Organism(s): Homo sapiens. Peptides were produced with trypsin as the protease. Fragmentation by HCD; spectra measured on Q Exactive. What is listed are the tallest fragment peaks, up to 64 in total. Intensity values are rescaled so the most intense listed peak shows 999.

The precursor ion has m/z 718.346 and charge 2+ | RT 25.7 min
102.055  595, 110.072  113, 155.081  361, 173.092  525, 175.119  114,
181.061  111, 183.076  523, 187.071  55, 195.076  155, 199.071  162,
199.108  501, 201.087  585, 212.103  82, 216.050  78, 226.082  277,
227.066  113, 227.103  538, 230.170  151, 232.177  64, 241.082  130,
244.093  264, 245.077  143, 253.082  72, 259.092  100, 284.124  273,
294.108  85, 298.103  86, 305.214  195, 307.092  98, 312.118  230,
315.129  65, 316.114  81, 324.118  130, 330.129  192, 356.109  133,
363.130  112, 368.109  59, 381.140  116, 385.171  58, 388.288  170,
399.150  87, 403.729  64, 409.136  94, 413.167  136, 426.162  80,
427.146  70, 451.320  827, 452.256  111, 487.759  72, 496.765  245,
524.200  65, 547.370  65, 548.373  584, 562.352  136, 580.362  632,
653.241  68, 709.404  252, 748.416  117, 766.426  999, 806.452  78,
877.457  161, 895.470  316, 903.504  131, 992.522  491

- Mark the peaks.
    451.320 y1 +K(tmtpro)
  580.362 y2 +E
  709.404 y3 +E
  766.426 y4 +G
  895.470 y5 +E
  992.522 y6 +P
  496.765 y6(2+)
  201.087 b2 +EA
  330.129 b3 +E
  562.352 y2-H2O
  748.416 y4-H2O
  877.457 y5-H2O
  487.759 y6-H2O(2+)
  183.076 b2-H2O
  312.118 b3-H2O
  426.162 b4-H2O
  427.146 b4-NH3
  524.200 b5-NH3
  653.241 b6-NH3
  102.055 a1
  173.092 a2
  187.071 int(EG)
  199.108 int(PE-CO)
  212.103 int(NP)
  226.082 int(EN-H2O)
  227.103 int(PE)
  241.082 int(EE-H2O)
  244.093 int(EN)
  259.092 int(EE)
  284.124 int(PEG)
  298.103 int(EGE-H2O)
  315.129 int(AEN)
  316.114 int(EGE)
  413.167 int(PEGE)
  305.214 whole tag

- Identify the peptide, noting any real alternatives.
  EAENPEGEEK(tmtpro), confident

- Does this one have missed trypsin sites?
  None were missed.

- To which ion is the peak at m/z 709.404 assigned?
  The ion y3 gives the peak at m/z 709.404; it corresponds to the last 3 residues (EEK), charge 1+.